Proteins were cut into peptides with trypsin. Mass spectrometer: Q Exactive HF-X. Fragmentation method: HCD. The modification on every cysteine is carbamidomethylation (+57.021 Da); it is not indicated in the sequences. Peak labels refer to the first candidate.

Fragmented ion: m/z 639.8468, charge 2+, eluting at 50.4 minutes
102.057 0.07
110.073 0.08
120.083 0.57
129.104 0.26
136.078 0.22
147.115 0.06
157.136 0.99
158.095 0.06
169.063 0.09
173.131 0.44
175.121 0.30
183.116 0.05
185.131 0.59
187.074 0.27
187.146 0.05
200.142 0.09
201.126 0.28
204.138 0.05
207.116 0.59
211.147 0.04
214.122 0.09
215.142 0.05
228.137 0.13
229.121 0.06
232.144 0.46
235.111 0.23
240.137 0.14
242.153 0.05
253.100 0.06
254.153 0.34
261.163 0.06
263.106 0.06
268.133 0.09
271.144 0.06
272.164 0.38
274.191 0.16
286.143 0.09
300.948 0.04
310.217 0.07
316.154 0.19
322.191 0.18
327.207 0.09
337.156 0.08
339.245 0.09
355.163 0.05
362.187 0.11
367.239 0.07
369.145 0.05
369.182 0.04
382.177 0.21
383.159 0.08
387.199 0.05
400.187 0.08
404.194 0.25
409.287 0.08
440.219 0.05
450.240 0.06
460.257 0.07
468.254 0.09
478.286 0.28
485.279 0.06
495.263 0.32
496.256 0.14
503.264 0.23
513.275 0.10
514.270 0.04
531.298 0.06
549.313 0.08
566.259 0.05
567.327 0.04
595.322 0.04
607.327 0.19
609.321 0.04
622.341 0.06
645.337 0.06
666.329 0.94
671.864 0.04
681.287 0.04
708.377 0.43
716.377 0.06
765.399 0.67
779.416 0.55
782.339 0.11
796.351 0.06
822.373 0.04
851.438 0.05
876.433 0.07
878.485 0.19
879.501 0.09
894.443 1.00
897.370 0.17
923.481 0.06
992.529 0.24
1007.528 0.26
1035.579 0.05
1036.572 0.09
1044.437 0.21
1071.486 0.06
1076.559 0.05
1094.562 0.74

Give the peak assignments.
y1 = 175.121, y2 = 274.191, y4 = 478.286, y5 = 607.327, y6 = 708.377, y7 = 779.416, y8 = 894.443, y9 = 1007.528, y10 = 1094.562, b2 = 185.131, b3 = 272.164, y1-NH3 = 158.095, y8-H2O = 876.433, y9-H2O++ = 495.263, y10-H2O = 1076.559, y11-H2O++ = 595.322, b3-H2O = 254.153, b4-H2O = 367.239, a2 = 157.136, int(LS-CO) = 173.131, int(LS-H2O) = 183.116, int(DA) = 187.074, int(LS) = 201.126, int(LD) = 229.121, int(SLD) = 316.154, immonium E = 102.057, immonium F = 120.083

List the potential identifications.
ALSLDATEGFVR - 99%
Likely interfering peptide: ESDMILRDEIANAGLDR [z=3] - y4 = 460.257, y5 = 531.298, y6 = 645.337, y7 = 716.377